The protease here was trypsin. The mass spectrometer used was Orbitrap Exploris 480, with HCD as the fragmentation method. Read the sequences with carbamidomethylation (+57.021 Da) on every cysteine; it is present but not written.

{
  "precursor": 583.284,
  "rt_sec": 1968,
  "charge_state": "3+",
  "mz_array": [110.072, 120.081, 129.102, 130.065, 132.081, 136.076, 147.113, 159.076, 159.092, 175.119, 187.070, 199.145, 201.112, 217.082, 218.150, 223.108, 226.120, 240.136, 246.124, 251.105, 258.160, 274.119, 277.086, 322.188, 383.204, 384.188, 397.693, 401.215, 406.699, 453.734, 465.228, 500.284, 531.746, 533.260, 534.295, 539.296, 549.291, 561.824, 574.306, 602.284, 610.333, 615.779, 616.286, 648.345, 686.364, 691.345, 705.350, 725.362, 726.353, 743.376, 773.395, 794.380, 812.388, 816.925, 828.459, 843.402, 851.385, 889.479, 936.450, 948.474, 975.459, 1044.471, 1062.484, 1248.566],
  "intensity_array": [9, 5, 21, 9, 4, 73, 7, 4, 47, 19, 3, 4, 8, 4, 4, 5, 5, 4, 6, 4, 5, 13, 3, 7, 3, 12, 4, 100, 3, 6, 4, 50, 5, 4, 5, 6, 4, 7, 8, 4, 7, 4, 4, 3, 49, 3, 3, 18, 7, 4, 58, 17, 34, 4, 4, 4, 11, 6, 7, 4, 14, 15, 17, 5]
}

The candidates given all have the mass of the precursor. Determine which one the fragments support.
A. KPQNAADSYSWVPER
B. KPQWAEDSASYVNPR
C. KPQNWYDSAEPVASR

Choice A, KPQNAADSYSWVPER.

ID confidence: very strong
What each peak is: y3 (401.22), immonium Y (136.08), y6 (773.40), y4 (500.28), y5 (686.36), immonium W (159.09), b8 (812.39), y1 (175.12), b7 (725.36), b10 (1062.48), b8-H2O (794.38), b10-H2O (1044.47), b9 (975.46), internal SW (274.12), y3-NH3 (384.19), y3++ (201.11), b6 (610.33), y7 (936.45), b5 (539.30), internal SW-CO (246.12), internal SY-CO (223.11), b11 (1248.57), b10++ (531.75), b4-NH3++ (226.12), internal SY (251.11), b11-H2O++ isotope (616.29), internal AD-CO (159.08), b8-H2O++ (397.69), b11-H2O++ (615.78), y3-H2O (383.20), b8++ (406.70), internal AD (187.07)